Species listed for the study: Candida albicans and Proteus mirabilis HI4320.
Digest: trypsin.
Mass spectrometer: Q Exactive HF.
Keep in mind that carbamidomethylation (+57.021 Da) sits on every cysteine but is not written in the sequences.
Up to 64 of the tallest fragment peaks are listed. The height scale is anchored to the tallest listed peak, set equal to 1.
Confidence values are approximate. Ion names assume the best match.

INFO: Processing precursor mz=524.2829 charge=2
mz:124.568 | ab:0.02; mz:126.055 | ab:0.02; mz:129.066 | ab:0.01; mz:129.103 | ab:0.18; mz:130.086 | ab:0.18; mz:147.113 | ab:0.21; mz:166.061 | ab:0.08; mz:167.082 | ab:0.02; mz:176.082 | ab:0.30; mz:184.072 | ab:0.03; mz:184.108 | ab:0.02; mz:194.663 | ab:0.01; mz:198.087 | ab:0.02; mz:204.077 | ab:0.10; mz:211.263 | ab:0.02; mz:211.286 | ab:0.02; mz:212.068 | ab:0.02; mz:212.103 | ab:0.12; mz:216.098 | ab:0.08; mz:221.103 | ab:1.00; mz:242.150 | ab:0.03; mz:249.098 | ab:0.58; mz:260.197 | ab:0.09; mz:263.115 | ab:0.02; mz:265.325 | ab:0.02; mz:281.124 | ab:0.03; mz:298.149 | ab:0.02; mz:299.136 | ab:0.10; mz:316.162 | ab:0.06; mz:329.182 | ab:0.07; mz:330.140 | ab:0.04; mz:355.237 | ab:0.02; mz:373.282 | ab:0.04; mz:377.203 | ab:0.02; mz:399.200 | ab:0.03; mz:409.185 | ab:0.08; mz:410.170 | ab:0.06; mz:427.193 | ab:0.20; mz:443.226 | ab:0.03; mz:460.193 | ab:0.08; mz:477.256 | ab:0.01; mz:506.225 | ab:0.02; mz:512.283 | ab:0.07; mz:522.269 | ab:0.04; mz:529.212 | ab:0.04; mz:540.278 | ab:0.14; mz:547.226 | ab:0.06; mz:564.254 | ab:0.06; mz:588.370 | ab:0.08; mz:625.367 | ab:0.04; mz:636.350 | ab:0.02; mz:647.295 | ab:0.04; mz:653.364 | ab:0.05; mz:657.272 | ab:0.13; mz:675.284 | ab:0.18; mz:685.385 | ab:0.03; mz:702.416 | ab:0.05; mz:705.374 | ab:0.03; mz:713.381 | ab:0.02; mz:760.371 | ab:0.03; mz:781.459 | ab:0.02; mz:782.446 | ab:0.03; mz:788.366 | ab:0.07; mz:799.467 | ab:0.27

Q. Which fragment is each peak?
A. y1 = 147.113; y2 = 260.197; y3 = 373.282; y5 = 588.370; y6 = 702.416; y7 = 799.467; b2 = 249.098; b4 = 460.193; b5 = 547.226; b6 = 675.284; b7 = 788.366; y1-H2O = 129.103; y1-NH3 = 130.086; y6-NH3 = 685.385; y7-H2O = 781.459; y7-NH3 = 782.446; b5-H2O = 529.212; b6-H2O = 657.272; a2 = 221.103; a7 = 760.371; int PN-CO = 184.108; int SQ-H2O = 198.087; int PN = 212.103; int SQ = 216.098; int QL = 242.150; int PNS-H2O = 281.124; int PNS = 299.136; int SQL = 329.182; int NSQ = 330.140; int QLL = 355.237; int PNSQ = 427.193; int NSQL = 443.226; int PNSQL = 540.278; int PNSQLL = 653.364

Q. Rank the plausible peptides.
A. (pyro)-QHPNSQLLK (confidence 0.99)

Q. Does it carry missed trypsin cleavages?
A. No.

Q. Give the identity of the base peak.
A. The signal at m/z 221.103 is annotated a2: the first 2 residues (QH), charge 1+, minus CO.

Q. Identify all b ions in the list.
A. b2, b4, b5, b6 and b7.

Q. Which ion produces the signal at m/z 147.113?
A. The peak at m/z 147.113 is y1: the last residue (K), charge 1+.